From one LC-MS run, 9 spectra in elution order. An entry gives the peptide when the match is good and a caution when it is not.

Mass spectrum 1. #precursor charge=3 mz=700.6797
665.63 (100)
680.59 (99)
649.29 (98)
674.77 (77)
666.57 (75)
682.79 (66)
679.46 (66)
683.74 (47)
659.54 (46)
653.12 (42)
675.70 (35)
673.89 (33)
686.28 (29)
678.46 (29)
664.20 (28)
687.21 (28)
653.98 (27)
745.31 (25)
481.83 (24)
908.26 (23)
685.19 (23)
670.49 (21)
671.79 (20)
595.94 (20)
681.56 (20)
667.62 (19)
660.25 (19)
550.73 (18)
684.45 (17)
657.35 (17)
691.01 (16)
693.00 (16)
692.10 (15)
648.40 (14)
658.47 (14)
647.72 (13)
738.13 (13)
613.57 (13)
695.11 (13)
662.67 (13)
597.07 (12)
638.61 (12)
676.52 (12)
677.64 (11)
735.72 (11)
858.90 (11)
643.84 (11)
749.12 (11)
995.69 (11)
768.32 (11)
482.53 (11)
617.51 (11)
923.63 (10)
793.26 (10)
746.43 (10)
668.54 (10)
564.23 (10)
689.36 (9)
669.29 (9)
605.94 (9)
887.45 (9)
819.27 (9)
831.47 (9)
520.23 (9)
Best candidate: not identified
Measured neutral mass: 2099.017 Da

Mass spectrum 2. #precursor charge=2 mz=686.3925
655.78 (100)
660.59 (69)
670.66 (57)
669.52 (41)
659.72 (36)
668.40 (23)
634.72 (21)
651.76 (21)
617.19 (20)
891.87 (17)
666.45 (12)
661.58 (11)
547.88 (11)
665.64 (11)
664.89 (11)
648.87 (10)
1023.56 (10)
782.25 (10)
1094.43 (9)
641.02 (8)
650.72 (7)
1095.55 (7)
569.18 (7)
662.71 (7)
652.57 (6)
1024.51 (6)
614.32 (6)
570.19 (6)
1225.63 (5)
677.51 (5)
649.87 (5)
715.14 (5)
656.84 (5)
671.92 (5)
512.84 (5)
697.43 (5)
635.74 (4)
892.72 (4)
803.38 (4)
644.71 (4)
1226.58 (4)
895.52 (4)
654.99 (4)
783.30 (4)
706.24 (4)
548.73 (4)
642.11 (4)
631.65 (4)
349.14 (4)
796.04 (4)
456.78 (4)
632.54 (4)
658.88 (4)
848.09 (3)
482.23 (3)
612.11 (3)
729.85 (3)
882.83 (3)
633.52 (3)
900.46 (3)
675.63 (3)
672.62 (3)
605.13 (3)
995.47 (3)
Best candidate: LRLE[Carbamidomethyl]VNLQAMK - 15%; [Carbamidomethyl]-LRLEVNLQAMK - 10%; none of these - 75%
These differ only in where the modification sits.
Measured neutral mass: 1370.770 Da
Labelled peaks (top candidate): 349.14 = y3, 547.88 = b9^2+, 569.18 = b4, 668.40 = b5, 782.25 = b6, 783.30 = b6 iso1, 803.38 = y7, 895.52 = b7, 995.47 = a8, 1023.56 = b8, 1024.51 = b8 iso1, 1094.43 = b9, 1095.55 = b9 iso1, 1225.63 = b10, 1226.58 = b10 iso1

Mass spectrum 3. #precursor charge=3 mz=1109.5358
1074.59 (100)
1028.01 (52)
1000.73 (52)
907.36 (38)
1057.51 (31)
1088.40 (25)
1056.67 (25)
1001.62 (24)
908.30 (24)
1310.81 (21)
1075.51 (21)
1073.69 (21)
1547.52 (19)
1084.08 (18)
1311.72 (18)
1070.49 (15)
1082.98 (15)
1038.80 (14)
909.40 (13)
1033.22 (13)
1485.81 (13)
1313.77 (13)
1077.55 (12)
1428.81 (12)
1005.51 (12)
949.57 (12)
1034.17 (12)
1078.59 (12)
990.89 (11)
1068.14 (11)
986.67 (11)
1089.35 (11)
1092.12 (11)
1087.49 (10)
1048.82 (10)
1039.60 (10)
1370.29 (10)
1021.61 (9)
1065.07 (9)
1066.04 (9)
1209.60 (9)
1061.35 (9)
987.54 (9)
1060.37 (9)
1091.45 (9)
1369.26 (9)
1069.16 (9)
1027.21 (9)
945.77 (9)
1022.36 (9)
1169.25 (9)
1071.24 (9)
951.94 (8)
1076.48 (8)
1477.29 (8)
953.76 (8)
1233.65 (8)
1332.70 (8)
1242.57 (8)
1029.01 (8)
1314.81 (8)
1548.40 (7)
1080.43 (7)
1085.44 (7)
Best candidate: unknown
Measured neutral mass: 3325.586 Da

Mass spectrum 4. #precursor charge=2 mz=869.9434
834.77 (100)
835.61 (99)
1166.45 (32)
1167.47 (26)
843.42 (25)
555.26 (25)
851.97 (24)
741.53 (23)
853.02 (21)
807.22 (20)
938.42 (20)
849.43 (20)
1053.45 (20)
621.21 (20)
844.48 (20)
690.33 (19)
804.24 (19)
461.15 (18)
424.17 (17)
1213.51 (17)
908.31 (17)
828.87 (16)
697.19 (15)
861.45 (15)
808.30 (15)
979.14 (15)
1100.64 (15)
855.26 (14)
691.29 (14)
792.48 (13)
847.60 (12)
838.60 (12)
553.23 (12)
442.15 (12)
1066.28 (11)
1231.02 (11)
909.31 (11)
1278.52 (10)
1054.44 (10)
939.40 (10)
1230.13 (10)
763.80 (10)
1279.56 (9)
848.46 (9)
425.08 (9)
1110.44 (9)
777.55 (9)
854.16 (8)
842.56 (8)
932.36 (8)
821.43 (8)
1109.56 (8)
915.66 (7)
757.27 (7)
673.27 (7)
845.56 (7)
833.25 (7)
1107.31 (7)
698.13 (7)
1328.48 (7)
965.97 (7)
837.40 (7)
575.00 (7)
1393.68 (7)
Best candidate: [Carbamidomethyl]-SITTIIDTFHQYSR - 70%; none of these - 30%
Measured neutral mass: 1737.872 Da
Labelled peaks: 442.15 = b4-H2O, 553.23 = y4, 555.26 = b5-H2O, 575.00 = y9-H2O^2+, 673.27 = y5-NH3, 690.33 = y5, 741.53 = y12^2+, 837.40 = y6, 938.42 = y7, 939.40 = y7 iso1, 1053.45 = y8, 1054.44 = y8 iso1, 1166.45 = y9, 1167.47 = y9 iso1

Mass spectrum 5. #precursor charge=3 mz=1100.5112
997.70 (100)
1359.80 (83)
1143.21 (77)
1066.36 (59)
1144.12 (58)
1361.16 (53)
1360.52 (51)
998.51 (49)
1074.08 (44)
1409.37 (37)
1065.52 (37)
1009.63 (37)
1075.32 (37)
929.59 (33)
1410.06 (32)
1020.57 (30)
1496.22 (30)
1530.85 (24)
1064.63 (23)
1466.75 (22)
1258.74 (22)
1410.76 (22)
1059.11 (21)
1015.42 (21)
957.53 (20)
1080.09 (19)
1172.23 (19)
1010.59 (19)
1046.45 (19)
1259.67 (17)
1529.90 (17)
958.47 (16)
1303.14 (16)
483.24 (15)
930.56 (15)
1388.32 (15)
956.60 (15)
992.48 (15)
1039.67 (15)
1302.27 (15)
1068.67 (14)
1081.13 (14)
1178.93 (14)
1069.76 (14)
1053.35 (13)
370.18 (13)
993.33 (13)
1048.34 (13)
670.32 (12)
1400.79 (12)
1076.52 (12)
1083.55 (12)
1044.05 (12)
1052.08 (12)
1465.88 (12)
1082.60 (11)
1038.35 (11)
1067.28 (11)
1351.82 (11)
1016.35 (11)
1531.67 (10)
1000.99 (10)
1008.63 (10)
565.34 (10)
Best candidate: not identified
Measured neutral mass: 3298.512 Da

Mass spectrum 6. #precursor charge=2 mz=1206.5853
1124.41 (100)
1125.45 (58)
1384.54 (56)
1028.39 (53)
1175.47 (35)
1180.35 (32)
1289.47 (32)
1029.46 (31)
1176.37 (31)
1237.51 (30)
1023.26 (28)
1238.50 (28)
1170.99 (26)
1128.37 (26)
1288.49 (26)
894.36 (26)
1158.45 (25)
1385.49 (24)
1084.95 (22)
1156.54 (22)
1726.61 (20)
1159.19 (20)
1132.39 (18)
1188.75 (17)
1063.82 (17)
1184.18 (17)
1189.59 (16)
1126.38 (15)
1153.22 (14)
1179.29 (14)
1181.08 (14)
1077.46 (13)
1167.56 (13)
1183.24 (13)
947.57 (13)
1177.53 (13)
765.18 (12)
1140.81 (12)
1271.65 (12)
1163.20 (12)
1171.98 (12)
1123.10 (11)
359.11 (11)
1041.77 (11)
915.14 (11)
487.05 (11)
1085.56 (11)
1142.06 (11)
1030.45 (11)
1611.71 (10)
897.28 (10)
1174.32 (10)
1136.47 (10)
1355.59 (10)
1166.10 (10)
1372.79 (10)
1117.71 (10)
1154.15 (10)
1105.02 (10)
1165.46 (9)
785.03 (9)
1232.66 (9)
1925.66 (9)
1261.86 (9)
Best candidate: [Carbamidomethyl]-SVNESLNNLFITEEDYQALR - 70%; none of these - 30%
Measured neutral mass: 2411.156 Da
Labelled peaks: 359.11 = y3, 487.05 = b4 or y4, 765.18 = y6, 894.36 = y7, 897.28 = b8-H2O, 1023.26 = y8, 1028.39 = b9, 1029.46 = b9 iso1, 1084.95 = y18^2+, 1124.41 = y9, 1125.45 = y9 iso1, 1158.45 = b10-NH3, 1175.47 = b10, 1176.37 = b10 iso1, 1237.51 = y10, 1238.50 = y10 iso1, 1288.49 = b11, 1384.54 = y11, 1385.49 = y11 iso1, 1611.71 = y13, 1925.66 = b16

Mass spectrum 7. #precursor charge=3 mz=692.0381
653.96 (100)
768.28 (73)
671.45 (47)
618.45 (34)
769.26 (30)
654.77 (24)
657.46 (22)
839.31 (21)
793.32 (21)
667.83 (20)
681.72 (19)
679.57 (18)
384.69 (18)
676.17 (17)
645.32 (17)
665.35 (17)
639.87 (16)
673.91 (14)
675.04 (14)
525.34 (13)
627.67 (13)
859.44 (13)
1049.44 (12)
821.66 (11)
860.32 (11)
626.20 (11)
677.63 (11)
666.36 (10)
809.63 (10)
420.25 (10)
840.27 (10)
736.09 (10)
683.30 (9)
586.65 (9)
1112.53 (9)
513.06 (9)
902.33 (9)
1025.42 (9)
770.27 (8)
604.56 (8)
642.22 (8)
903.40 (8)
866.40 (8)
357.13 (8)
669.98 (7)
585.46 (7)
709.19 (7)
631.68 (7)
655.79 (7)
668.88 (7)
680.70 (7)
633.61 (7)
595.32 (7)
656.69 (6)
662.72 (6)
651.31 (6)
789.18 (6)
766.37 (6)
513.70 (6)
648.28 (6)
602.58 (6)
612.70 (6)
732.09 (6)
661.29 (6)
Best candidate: [Carbamidomethyl]-KEDLVFIFWAPENAPLK - 35%; KED[Carbamidomethyl]LVFIFWAPENAPLK - 15%; KE[Carbamidomethyl]DLVFIFWAPENAPLK - 15%; K[Carbamidomethyl]EDLVFIFWAPENAPLK - 10%; none of these - 25%
These differ only in where the modification sits.
Measured neutral mass: 2073.092 Da
Labelled peaks (top candidate): 357.13 = y3, 384.69 = y7^2+, 420.25 = y8^2+, 513.06 = y9^2+, 586.65 = y10^2+, 618.45 = b9^2+, 642.22 = b5, 653.96 = b10^2+, 671.45 = y6, 766.37 = y13^2+, 768.28 = y7, 769.26 = y7 iso1, 789.18 = b6, 839.31 = y8, 840.27 = y8 iso1, 859.44 = b14^2+, 902.33 = b7, 1025.42 = y9, 1049.44 = b8

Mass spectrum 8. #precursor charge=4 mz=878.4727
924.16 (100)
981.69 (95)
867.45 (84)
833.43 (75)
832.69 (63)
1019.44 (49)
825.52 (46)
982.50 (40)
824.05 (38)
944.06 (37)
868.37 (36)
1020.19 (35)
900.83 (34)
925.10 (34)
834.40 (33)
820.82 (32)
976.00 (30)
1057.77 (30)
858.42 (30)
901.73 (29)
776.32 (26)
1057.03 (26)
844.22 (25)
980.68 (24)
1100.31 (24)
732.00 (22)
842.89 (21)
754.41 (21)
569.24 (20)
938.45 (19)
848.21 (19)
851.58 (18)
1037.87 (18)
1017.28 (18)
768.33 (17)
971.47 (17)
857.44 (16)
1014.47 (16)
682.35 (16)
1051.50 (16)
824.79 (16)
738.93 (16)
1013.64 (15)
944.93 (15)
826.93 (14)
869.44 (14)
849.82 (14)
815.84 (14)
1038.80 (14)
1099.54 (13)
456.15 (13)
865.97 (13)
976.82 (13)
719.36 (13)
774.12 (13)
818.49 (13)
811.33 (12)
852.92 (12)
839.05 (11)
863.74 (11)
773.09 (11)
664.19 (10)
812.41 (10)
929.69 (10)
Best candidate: DVQIILESC[Carbamidomethyl]HNQNLLGTILHPN[Deamidated]GNITELLLK - 60%; DVQIILESC[Carbamidomethyl]HNQNLLGTILHPNGN[Deamidated]ITELLLK - 10%; DVQIILESC[Carbamidomethyl]HNQNILGTILHPN[Deamidated]GNITELLLK - 10%; none of these - 20%
Measured neutral mass: 3509.862 Da
Labelled peaks (top candidate): 456.15 = b4, 569.24 = b5, 682.35 = b6, 719.36 = b12^2+, 776.32 = b13^2+, 811.33 = b7, 839.05 = y15^2+, 867.45 = y16^2+, 900.83 = y24^3+, 924.16 = y17^2+, 944.06 = y25^3+, 980.68 = y18^2+, 981.69 = y26^3+, 1019.44 = y27^3+, 1037.87 = y19^2+

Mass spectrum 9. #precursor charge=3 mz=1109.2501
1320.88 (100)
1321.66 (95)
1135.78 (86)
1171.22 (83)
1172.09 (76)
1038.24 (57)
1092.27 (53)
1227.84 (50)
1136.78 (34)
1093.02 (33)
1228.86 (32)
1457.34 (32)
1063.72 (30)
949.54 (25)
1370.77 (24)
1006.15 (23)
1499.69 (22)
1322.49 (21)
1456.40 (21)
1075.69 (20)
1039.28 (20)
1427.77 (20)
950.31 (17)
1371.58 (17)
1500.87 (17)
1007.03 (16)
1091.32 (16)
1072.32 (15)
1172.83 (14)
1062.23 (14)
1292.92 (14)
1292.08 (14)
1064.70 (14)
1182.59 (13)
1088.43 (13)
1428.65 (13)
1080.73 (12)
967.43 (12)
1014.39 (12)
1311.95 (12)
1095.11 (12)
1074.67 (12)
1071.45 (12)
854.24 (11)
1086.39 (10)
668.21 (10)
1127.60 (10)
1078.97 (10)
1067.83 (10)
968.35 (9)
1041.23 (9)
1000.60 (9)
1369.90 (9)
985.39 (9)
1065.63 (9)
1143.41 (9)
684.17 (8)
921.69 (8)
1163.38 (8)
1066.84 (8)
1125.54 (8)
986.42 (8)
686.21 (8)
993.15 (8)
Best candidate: LTLSGDVGELASGDLGLDDLDAALNNLE[Carbamidomethyl]VKLK - 15%; LTLSGDVGELASGDLGLDDLDAALNNLEVK[Carbamidomethyl]LK - 10%; none of these - 75%
These differ only in where the modification sits.
Measured neutral mass: 3324.728 Da
Labelled peaks (top candidate): 686.21 = b7, 949.54 = y17^2+, 967.43 = b10-H2O, 968.35 = b10-H2O iso1, 985.39 = b10, 1006.15 = y18^2+, 1038.24 = y30^3+, 1063.72 = y19^2+, 1092.27 = y20^2+, 1125.54 = b12-H2O, 1127.60 = y9, 1135.78 = y21^2+, 1143.41 = b12, 1171.22 = y22^2+, 1182.59 = b13-H2O, 1227.84 = y23^2+, 1292.08 = y24^2+, 1320.88 = y25^2+, 1427.77 = y27^2+, 1456.40 = y28^2+, 1499.69 = y29^2+

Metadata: The enzyme used for digestion was trypsin. The fragments were produced by CID. Expect fragment mass errors of up to 0.5 m/z.